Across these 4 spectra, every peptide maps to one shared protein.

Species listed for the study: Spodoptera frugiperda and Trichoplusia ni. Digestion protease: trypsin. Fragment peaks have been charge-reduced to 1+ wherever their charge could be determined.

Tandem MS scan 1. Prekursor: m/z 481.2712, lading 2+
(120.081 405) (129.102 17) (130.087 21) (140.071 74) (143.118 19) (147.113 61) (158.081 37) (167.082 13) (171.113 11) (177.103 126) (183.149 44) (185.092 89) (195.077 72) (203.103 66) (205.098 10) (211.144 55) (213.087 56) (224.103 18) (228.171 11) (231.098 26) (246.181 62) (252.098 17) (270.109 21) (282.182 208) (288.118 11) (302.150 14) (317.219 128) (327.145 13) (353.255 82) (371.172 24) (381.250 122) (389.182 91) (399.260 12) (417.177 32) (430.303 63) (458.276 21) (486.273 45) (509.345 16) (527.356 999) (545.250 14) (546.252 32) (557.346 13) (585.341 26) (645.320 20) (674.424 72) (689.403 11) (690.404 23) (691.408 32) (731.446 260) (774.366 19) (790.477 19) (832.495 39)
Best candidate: ETGFPLAVK
Match probability: 0.99
Identified fragments: y5 at 527.356 | immonium F at 120.081 | y7 at 731.446 | int. PLA at 282.182 | y3 at 317.219 | int. GF-CO at 177.103 | int. PLAV at 381.250 | y6 at 674.424 | a2 at 203.103 | y4 at 430.303 | y2 at 246.181 | y1 at 147.113 | b2-H2O at 213.087 | int. PL at 211.144 | int. PL-CO at 183.149 | y8 at 832.495 | b4-H2O at 417.177 | b2 at 231.098 | y1-NH3 at 130.087 | b3-H2O at 270.109 | b6 at 645.320 | int. AV-CO at 143.118 | y1-H2O at 129.102 | int. GFP at 302.150 | int. AV at 171.113 | b3 at 288.118 | y2-H2O at 228.171 | int. GF at 205.098

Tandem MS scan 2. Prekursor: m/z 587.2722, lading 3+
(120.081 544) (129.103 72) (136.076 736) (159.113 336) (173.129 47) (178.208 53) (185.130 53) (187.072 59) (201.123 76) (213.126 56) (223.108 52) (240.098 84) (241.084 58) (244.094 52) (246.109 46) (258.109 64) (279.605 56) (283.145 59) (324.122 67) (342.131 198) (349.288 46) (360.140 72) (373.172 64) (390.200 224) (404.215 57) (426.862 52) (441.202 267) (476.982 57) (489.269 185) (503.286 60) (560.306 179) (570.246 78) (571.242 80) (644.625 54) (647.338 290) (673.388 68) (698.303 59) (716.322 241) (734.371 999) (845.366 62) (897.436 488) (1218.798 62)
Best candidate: EETVEQFYSSAVNEK
Match probability: 0.99
Identified fragments: y7 at 734.371 | immonium Y at 136.076 | immonium F at 120.081 | y8 at 897.436 | y6 at 647.338 | b4-H2O at 441.202 | y3 at 390.200 | b3-H2O at 342.131 | y4 at 489.269 | y5 at 560.306 | int. EQ-H2O at 240.098 | b5-H2O at 570.246 | int. TV at 201.123 | y1-H2O at 129.103 | b3 at 360.140 | y3-NH3 at 373.172 | int. EQ at 258.109 | b7-H2O at 845.366 | b6-H2O at 698.303 | b2-H2O at 241.084 | int. NE at 244.094 | int. TV-CO at 173.129 | int. SSA at 246.109

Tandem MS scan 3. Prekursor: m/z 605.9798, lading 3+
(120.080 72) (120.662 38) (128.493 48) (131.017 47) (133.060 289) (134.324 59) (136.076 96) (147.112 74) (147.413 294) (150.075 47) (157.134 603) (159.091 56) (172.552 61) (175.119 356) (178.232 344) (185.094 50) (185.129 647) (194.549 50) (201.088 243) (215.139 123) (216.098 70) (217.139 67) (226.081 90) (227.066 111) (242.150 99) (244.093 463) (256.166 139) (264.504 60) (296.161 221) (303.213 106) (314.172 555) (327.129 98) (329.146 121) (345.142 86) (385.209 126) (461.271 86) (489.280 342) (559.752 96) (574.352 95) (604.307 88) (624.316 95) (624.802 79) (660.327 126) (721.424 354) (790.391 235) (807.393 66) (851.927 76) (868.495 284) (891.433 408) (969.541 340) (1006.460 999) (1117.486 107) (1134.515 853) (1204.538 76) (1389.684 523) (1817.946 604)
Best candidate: IAEIAALQDTWDGEKR
Match probability: 0.99
Identified fragments: y8 at 1006.460 | y9 at 1134.515 | b2 at 185.129 | a2 at 157.134 | b3 at 314.172 | y12 at 1389.684 | int. QD at 244.093 | y7 at 891.433 | y1 at 175.119 | y4 at 489.280 | int. AE at 201.088 | y6 at 790.391 | b3-H2O at 296.161 | int. IAA at 256.166 | int. AEIA at 385.209 | y9-NH3 at 1117.486 | y2 at 303.213 | int. LQ at 242.150 | int. QDT-H2O at 327.129 | y5 at 604.307 | int. QDT at 345.142 | y15++ at 851.927 | int. QD-CO at 216.098 | y14-H2O++ at 807.393 | immonium W at 159.091

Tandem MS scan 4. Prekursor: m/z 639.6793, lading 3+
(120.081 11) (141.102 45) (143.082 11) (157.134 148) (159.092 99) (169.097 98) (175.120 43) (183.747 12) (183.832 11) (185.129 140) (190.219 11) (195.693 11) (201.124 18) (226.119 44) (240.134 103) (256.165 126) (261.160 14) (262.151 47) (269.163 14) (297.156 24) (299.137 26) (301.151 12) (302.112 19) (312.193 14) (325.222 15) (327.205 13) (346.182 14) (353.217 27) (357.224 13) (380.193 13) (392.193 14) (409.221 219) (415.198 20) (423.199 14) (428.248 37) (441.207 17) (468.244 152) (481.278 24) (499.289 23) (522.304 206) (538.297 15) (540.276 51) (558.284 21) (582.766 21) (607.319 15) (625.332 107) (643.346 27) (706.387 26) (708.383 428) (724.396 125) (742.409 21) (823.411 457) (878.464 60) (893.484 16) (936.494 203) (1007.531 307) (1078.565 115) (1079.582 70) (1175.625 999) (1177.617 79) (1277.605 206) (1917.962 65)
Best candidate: ALAATAGSVPAALDWIFSR
Match probability: 0.99
Identified fragments: y10 at 1175.625 | y6 at 823.411 | y5 at 708.383 | y8 at 1007.531 | y3 at 409.221 | y4 at 522.304 | y7 at 936.494 | int. PAALD at 468.244 | a2 at 157.134 | b2 at 185.129 | b3 at 256.165 | b9-H2O at 724.396 | y9 at 1078.565 | b8-H2O at 625.332 | int. PAA at 240.134 | immonium W at 159.092 | int. PA at 169.097 | y2 at 262.151 | int. PA-CO at 141.102 | y1 at 175.120 | b5 at 428.248 | b8 at 643.346 | int. PAAL at 353.217 | b6-H2O at 481.278 | b6 at 499.289 | b9 at 742.409 | int. LDW at 415.198 | int. DW at 302.112 | b7-H2O at 538.297 | y3-NH3 at 392.193 | y5-NH3++ at 346.182 | int. IF at 261.160 | b4 at 327.205 | int. ATAG at 301.151 | int. AA at 143.082 | immonium F at 120.081

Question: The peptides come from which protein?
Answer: Ubiquitin carboxyl-terminal hydrolase (LOC113501723, A0A7E5WEZ2, Trichoplusia ni).

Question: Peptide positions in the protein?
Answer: IAEIAALQDTWDGEKR (156-171), ETGFPLAVK (236-244), EETVEQFYSSAVNEK (529-543), ALAATAGSVPAALDWIFSR (703-721).

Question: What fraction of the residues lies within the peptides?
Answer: 59/807 residues (7%).